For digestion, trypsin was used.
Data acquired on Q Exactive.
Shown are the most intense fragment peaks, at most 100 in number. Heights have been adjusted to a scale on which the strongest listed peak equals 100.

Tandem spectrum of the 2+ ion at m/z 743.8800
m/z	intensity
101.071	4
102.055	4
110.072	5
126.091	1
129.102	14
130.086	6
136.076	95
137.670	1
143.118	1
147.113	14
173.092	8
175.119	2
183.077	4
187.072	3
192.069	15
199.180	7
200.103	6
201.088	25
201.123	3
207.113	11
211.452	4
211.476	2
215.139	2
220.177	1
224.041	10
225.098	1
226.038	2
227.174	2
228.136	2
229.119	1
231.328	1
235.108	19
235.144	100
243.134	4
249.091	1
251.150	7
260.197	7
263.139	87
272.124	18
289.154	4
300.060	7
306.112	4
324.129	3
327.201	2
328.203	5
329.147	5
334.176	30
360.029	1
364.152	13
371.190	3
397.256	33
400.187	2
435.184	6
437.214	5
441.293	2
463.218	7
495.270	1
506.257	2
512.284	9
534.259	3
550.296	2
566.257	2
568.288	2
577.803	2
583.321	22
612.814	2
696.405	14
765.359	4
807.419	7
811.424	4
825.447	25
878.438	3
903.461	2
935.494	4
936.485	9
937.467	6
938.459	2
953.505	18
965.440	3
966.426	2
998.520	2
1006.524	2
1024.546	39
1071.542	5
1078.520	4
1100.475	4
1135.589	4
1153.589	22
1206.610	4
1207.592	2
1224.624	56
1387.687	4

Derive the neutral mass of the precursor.
A neutral mass of 1485.745 Da follows from (m/z − 1.00728) × 2.

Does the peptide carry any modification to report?
No modifications to list.

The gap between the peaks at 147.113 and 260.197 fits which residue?
The gap is 113.084, which matches leucine or isoleucine (L/I), residue mass 113.084.

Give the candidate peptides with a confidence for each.
VYAEAQEIADHLK
Chance of being right: 0.99

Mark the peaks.
235.14: a2, 136.08: Imm-Y, 263.14: b2, 1224.62: y11, 1024.55: y9, 397.26: y3, 334.18: b3, 201.09: int. AE, 825.45: y7, 583.32: y5, 1153.59: y10, 235.11: int. YA, 272.12: int. AEA, 953.51: y8, 147.11: y1, 696.41: y6, 129.10: y1-H2O, 364.15: int. YAE, 207.11: int. YA-CO, 512.28: y4, 936.49: y8-NH3, 173.09: int. AE-CO, 251.15: int. HL, 260.20: y2, 463.22: b4, 200.10: int. AQ, 130.09: y1-NH3, 110.07: Imm-H, 437.21: int. IADH, 329.15: int. EAQ, 1387.69: y12, 935.49: y8-H2O, 183.08: int. AE-H2O, 101.07: Imm-Q, 243.13: int. EI, 1206.61: y11-H2O, 102.06: Imm-E, 371.19: int. QEI, 187.07: int. AD, 324.13: int. ADH, 534.26: b5, 612.81: y11++, 568.29: y10-H2O++, 215.14: int. EI-CO, 1207.59: y11-NH3, 1006.52: y9-H2O

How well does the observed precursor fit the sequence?
The calculated value is m/z 743.8805, and the resulting error is -0.6 ppm.

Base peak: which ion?
That's a2 at m/z 235.144, in other words the first 2 residues (VY), charge 1+, minus CO.

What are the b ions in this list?
b2, b3, b4 and b5.